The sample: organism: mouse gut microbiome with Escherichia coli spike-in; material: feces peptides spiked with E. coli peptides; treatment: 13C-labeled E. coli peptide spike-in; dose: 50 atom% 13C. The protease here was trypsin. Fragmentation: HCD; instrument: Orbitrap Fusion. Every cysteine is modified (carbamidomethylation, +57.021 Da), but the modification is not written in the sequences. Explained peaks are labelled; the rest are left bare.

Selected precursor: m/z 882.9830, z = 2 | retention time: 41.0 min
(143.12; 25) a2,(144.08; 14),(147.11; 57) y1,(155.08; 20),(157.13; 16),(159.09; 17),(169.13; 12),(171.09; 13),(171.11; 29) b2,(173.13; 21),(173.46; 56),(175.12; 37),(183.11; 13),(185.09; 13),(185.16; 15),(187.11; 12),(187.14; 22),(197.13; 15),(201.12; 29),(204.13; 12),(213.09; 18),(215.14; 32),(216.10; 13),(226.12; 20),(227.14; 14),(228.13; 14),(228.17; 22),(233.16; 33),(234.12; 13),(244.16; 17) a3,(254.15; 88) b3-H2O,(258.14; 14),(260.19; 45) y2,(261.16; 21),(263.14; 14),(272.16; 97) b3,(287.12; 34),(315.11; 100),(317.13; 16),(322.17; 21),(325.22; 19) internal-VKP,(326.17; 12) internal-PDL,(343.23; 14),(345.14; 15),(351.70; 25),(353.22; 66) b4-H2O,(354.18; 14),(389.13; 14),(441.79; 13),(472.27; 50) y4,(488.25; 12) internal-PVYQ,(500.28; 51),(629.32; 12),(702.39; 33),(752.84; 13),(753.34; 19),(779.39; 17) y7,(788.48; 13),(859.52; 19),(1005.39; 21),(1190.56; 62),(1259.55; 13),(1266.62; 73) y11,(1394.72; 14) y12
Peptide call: GITVKPVYQGSYPDLK
Certainty: 99%
Lower-ranked matches: -
Modified residues: none | Error: +3.2 ppm | Matched intensity: 36% | Backbone bonds with an ion: 8 of 15 | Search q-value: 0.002